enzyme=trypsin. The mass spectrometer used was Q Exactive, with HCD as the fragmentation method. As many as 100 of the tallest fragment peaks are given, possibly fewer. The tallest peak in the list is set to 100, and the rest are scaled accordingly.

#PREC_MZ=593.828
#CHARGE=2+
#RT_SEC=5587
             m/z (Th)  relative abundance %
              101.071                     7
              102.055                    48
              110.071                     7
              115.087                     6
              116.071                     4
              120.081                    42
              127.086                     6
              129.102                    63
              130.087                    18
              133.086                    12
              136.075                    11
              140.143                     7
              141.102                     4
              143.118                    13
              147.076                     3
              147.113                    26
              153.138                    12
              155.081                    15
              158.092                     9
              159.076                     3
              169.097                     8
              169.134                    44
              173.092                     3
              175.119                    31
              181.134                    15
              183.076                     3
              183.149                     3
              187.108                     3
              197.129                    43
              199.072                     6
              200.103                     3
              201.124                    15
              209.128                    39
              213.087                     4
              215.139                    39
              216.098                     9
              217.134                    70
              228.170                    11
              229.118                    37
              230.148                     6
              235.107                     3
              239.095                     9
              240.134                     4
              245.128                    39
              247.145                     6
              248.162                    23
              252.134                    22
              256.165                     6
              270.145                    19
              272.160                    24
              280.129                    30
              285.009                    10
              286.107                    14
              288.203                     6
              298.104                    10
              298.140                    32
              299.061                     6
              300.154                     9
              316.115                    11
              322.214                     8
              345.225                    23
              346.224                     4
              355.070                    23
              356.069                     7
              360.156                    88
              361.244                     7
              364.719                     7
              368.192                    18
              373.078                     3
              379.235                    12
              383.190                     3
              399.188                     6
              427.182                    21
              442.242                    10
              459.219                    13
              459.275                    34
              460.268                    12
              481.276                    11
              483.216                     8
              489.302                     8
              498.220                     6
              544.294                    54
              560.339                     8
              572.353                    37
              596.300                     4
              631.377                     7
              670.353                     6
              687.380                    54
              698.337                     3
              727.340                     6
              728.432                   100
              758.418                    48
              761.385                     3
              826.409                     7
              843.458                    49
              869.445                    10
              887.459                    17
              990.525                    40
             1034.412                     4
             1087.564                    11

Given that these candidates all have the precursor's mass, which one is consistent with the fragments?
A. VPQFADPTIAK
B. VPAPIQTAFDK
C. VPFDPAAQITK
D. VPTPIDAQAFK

Select C (VPFDPAAQITK). Matching b and y ions: 5 for A, 5 for B, 15 for C and 5 for D.

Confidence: firm, 99%
Assignments: y7 = 728.432 | int. PFD = 360.156 | y1-H2O = 129.102 | y10++ = 544.294 | y8 = 843.458 | a2 = 169.134 | b2 = 197.129 | immonium F = 120.081 | y9 = 990.525 | y1 = 147.113 | y5-NH3++ = 272.160 | y2 = 248.162 | int. PAAQ = 368.192 | y1-NH3 = 130.087 | b4 = 459.219 | y10 = 1087.564 | int. PAAQI = 481.276 | y4 = 489.302 | y5 = 560.339 | y7++ = 364.719 | y3 = 361.244 | b8 = 826.409 | y6 = 631.377 | immonium Q = 101.071 | y2-H2O = 230.148 | int. PAA = 240.134